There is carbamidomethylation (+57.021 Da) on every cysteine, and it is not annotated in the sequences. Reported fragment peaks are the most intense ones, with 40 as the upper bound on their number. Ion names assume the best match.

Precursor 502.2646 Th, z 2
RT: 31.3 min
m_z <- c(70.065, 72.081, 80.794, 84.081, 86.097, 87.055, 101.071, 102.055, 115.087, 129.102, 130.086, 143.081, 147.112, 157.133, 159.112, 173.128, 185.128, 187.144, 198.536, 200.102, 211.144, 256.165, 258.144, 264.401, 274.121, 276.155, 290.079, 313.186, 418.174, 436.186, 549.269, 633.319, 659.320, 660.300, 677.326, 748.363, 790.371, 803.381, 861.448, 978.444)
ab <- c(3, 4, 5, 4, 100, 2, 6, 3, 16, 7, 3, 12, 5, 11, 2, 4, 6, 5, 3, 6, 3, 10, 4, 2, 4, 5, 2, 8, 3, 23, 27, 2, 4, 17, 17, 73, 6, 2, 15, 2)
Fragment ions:
imm(K-NH3)	84.081
imm(L/I)	86.097
imm(Q)	101.071
imm(E)	102.055
a2	115.087
y1-H2O	129.102
y1-NH3	130.086
b2	143.081
y1	147.112
AI-CO internal	157.133
AI internal	185.128
AQ internal	200.102
b3	256.165
y2-H2O	258.144
LC internal	274.121
y2	276.155
CE internal	290.079
IAQ internal	313.186
y3-H2O	418.174
y3	436.186
y4	549.269
y5-H2O	659.320
y5-NH3	660.300
y5	677.326
y6	748.363
y7	861.448
Ranked matches:
  AAIAQLCEK 99%
PTMs: only the fixed ones; Mass error: -2.2 ppm; Protein's organism: Schistosoma mansoni; Precursor neutral mass: 1002.515 Da; Residues whose order the peaks leave open: none

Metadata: Organism(s): Schistosoma mansoni. The digesting enzyme was trypsin. The data come from Q Exactive HF.